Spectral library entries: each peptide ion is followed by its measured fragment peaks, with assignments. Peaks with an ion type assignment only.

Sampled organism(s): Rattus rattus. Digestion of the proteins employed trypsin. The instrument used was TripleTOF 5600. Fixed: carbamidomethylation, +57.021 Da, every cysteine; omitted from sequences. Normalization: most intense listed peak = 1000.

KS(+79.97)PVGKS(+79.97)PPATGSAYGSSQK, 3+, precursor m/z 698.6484
296.098 / 46 <b2>
382.242 / 46 <internal-PVGK>
451.271 / 101 <b5-H3PO4>
556.770 / 46 <b11-H3PO4^2>
579.369 / 86 <b6-H3PO4>
665.992 / 306 <p-H3PO4^3>
669.315 / 65 <y6>
677.336 / 101 <b6>
692.648 / 74 <p-H2O^3>
740.367 / 46 <y7>
802.397 / 33 <y17-H3PO4^2>
884.404 / 188 <y9>
934.447 / 55 <y19-H3PO4^2>
985.452 / 164 <y10>
1011.500 / 74 <b10-H3PO4>
1056.502 / 120 <y11>
1153.555 / 74 <y12>
1192.509 / 43 <b11-H2O>
1232.578 / 76 <y13-H2O>
1250.601 / 240 <y13>
1319.628 / 120 <y14-H3PO4>
1602.700 / 74 <y16>
1700.857 / 74 <y18-H3PO4>
2093.920 / 1000 <p>
Confidence in the match: 0.99